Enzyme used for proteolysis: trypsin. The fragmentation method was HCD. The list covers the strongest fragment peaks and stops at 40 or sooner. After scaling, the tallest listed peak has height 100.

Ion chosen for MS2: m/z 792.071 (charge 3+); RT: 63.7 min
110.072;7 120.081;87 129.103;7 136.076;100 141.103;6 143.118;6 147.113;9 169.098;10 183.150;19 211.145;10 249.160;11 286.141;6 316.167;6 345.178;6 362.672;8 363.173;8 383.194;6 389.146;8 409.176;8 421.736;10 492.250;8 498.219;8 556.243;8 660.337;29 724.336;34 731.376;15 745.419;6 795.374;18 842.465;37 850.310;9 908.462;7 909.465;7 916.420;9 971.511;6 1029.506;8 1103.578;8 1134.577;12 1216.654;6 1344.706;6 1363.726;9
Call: ITAWNSDELPIYEPGLDDVVK
Confidence: 90%
Molecular formula: C108H164N24O36
Calculated mass: 2373.1740 Da
Explained intensity: 35%
Cleavages seen: 6 of 20
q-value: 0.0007
Order not fixed by the main ion series: I1-L9, P10-I11, G15-V20
Assigned peaks:
147.113	y1
745.419	y7
842.465	y8
421.736	y8(2+)
971.511	y9
1134.577	y10
1344.706	y12
129.103	y1-H2O
383.194	int PGLD
498.219	int PGLDD
136.076	Y immonium
Probable second peptide in the scan: VADELSPSIVFIDEIDAVGTKR (3+), giving b3 286.141, y10 1103.578, y11 1216.654, y12 1363.726